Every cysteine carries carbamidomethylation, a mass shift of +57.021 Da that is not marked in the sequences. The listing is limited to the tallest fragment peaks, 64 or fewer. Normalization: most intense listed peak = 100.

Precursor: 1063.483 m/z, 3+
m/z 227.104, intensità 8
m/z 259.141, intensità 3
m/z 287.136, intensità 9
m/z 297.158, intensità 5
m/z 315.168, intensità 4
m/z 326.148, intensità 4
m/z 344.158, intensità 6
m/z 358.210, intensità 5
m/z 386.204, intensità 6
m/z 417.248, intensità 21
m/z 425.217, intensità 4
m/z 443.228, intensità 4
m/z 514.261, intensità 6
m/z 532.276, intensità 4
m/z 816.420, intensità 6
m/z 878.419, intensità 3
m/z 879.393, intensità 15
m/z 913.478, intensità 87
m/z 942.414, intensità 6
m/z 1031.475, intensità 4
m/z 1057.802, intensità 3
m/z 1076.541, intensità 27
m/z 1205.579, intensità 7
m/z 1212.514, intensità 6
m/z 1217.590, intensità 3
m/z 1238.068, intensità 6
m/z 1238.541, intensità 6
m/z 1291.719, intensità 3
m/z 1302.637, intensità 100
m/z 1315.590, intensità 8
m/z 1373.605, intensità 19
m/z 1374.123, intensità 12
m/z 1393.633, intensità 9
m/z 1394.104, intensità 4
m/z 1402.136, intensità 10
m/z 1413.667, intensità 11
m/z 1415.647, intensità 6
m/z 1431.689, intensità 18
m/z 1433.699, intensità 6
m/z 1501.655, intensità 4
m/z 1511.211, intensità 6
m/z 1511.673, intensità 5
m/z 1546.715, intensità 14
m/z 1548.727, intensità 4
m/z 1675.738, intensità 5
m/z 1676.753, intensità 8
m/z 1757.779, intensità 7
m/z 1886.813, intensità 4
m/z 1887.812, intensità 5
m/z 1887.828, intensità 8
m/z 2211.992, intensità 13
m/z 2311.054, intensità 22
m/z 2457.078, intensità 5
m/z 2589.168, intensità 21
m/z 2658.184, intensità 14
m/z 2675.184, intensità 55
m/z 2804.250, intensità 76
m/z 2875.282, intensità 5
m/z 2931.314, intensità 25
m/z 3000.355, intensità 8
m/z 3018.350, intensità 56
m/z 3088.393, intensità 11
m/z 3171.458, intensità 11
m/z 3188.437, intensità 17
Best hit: VASGAGASNYVNTIAVEDEPEYPGNLDLER and a calcium ion in place of two protons (+37.947 Da), position not fixed by the fragments
Match probability: 0.90
Neutral mass: 3187.427 Da
Ion assignments:
m/z 227.104, intensità 8 (internal EP)
m/z 259.141, intensità 3 (?)
m/z 287.136, intensità 9 (y(2)-NH3)
m/z 297.158, intensità 5 (b(4)-H2O)
m/z 315.168, intensità 4 (b(4))
m/z 326.148, intensità 4 (?)
m/z 344.158, intensità 6 (?)
m/z 358.210, intensità 5 (a(5))
m/z 386.204, intensità 6 (b(5))
m/z 417.248, intensità 21 (y(3))
m/z 425.217, intensità 4 (b(6)-H2O)
m/z 443.228, intensità 4 (b(6))
m/z 514.261, intensità 6 (b(7))
m/z 532.276, intensità 4 (y(4))
m/z 816.420, intensità 6 (y(7))
m/z 878.419, intensità 3 (b(10))
m/z 879.393, intensità 15 (?)
m/z 913.478, intensità 87 (y(8))
m/z 942.414, intensità 6 (y(16)++)
m/z 1031.475, intensità 4 (?)
m/z 1057.802, intensità 3 (p-NH3+++)
m/z 1076.541, intensità 27 (y(9))
m/z 1205.579, intensità 7 (y(10))
m/z 1212.514, intensità 6 (?)
m/z 1217.590, intensità 3 (?)
m/z 1238.068, intensità 6 (?)
m/z 1238.541, intensità 6 (?)
m/z 1291.719, intensità 3 (?)
m/z 1302.637, intensità 100 (y(11))
m/z 1315.590, intensità 8 (?)
m/z 1373.605, intensità 19 (y(24)++)
m/z 1374.123, intensità 12 (?)
m/z 1393.633, intensità 9 (y(25)-NH3++)
m/z 1394.104, intensità 4 (?)
m/z 1402.136, intensità 10 (y(25)++)
m/z 1413.667, intensità 11 (y(12)-H2O)
m/z 1415.647, intensità 6 (?)
m/z 1431.689, intensità 18 (y(12))
m/z 1433.699, intensità 6 (?)
m/z 1501.655, intensità 4 (?)
m/z 1511.211, intensità 6 (?)
m/z 1511.673, intensità 5 (?)
m/z 1546.715, intensità 14 (y(13))
m/z 1548.727, intensità 4 (?)
m/z 1675.738, intensità 5 (?)
m/z 1676.753, intensità 8 (?)
m/z 1757.779, intensità 7 (b(18))
m/z 1886.813, intensità 4 (b(19))
m/z 1887.812, intensità 5 (b(19) isotope)
m/z 1887.828, intensità 8 (b(19) isotope)
m/z 2211.992, intensità 13 (y(19))
m/z 2311.054, intensità 22 (y(20))
m/z 2457.078, intensità 5 (y(21)-NH3)
m/z 2589.168, intensità 21 (?)
m/z 2658.184, intensità 14 (y(23)-NH3)
m/z 2675.184, intensità 55 (y(23))
m/z 2804.250, intensità 76 (?)
m/z 2875.282, intensità 5 (?)
m/z 2931.314, intensità 25 (y(27))
m/z 3000.355, intensità 8 (y(28)-H2O)
m/z 3018.350, intensità 56 (y(28))
m/z 3088.393, intensità 11 (?)
m/z 3171.458, intensità 11 (?)
m/z 3188.437, intensità 17 (p)

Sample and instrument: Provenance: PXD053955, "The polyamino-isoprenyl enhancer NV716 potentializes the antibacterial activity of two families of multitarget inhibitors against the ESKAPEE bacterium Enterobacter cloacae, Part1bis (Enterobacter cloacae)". The biological source of the sample is Enterobacter cloacae. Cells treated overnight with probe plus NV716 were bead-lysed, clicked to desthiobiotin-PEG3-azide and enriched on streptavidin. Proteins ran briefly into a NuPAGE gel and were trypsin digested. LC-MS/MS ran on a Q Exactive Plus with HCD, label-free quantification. The sample: strain: ATCC 23355; material: cell lysate; extract: streptavidin enrichment of click-labelled proteins. Enzyme: trypsin. Recorded on Q Exactive Plus. These are deconvoluted peaks, so an ion of higher charge, the precursor included, can appear at its 1+ m/z.